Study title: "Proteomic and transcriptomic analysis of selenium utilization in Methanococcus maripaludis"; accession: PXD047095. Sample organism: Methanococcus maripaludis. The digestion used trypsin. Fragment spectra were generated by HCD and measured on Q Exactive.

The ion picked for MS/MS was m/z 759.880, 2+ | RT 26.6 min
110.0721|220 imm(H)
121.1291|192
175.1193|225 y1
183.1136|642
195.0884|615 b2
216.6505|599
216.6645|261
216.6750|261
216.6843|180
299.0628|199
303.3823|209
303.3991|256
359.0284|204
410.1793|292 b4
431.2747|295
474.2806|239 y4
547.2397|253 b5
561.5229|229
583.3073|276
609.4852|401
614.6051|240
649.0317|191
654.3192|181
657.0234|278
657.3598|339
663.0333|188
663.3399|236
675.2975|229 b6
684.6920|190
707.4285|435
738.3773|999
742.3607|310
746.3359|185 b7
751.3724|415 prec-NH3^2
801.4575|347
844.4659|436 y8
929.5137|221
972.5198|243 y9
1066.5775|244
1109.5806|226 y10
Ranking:
#1 GHNTHQAAIDAK(+43.01)GR | probable, 85%
PTMs: carbamylation on K12 | Chemical formula: C61H99N25O21 | Theoretical neutral mass: 1517.7447 Da | Cleavages seen: 7 of 13 | Neutral mass: 1517.745 Da | Residues the ladder does not order: G1-H2, N3-T4, A8-D10, A11-G13